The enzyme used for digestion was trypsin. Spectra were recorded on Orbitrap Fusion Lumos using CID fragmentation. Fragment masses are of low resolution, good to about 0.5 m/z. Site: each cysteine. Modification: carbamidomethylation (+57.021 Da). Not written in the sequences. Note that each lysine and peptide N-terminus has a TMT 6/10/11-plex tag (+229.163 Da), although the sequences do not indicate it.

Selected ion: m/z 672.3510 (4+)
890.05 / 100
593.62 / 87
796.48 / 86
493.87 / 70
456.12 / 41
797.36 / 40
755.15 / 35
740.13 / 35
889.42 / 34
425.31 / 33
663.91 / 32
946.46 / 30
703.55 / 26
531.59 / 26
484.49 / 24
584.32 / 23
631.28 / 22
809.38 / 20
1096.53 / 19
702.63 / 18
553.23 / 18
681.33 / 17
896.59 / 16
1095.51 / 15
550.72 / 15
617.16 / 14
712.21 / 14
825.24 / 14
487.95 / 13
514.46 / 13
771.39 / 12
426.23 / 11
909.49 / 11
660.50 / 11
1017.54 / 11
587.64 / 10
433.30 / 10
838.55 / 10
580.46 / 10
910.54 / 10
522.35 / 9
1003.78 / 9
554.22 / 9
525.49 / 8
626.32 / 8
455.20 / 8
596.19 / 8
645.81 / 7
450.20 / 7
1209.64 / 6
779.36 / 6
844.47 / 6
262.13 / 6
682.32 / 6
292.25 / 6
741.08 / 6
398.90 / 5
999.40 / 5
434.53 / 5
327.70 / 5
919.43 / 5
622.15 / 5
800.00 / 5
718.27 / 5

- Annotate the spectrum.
  y2: 262.13
b3++: 292.25
b4++: 327.70
y6++: 398.90
y3: 425.31
y3 isotope: 426.23
y7++: 455.20
b10+++: 456.12
b7++: 484.49
b11+++: 493.87
b12+++: 531.59
y4: 553.23
b14+++: 593.62
b9++ or a4: 626.32
b15+++: 631.28
y5: 681.33
y5 isotope: 682.32
b17+++: 712.21
y12++: 718.27
b11++: 740.13
b5 or b18+++: 755.15
y6-NH3: 779.36
y6 or b12++: 796.48
b19+++: 809.38
b13++: 825.24
b14++: 889.42
y7: 909.49
b15++: 946.46
b16++: 1003.78
y9: 1095.51
b8-H2O: 1096.53

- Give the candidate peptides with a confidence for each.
  1. ESHATLVFHNLLGEIDQQYSR (prob. 99%)

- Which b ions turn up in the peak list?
  b3, b4, b7, b10, b11, b12, b13, b14, b15, b16, b17 and b19.

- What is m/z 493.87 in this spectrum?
  m/z 493.87 is identified as b11+++, representing the first 11 residues (ESHATLVFHNL), charge 3+.

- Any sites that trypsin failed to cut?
  None were missed.